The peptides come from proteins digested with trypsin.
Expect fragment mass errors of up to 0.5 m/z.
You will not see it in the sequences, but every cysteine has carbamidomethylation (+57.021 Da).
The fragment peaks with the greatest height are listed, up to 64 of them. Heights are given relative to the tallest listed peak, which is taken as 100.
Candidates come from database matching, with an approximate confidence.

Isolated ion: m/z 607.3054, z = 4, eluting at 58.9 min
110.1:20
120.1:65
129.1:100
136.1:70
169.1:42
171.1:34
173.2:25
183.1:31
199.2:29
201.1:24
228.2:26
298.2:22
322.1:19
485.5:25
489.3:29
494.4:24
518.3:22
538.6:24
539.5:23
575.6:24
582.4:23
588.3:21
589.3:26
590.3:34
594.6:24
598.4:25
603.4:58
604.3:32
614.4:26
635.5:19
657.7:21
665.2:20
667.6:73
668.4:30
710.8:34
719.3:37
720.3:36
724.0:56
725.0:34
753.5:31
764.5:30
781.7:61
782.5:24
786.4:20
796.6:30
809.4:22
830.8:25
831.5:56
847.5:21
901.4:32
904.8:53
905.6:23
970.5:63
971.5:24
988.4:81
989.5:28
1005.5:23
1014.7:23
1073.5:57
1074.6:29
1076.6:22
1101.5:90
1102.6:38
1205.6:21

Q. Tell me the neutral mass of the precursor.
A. Taking the proton mass 1.00728 off the m/z and then multiplying by 4 gives 2425.192 Da.

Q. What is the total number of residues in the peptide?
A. Residues: 21.

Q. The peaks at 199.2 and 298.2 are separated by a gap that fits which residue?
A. Peak-to-peak difference 99.0; matches valine (V), residue mass 99.1.

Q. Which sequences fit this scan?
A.
- TPVTGYFVDLKEASAKDDQWR: 99%

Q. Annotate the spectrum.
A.
y11 2+ 667.6
imm. Y 136.1
imm. F 120.1
y13 2+ 781.7
y10 2+ or y15 3+ 603.4
y12 2+ 724.0
y15 2+ 904.8
y5 719.3
a2 171.1
b2 199.2
y3 489.3
y14 2+ 830.8
y8 1005.5
y17 2+ 1014.7
y9 1076.6
b3 298.2
y10 1205.6
y6 847.5
y16 3+ 657.7

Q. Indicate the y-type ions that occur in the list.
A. y3, y5, y6, y8, y9, y10, y11, y12, y13, y14, y15, y16 and y17.

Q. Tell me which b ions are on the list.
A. b2 and b3.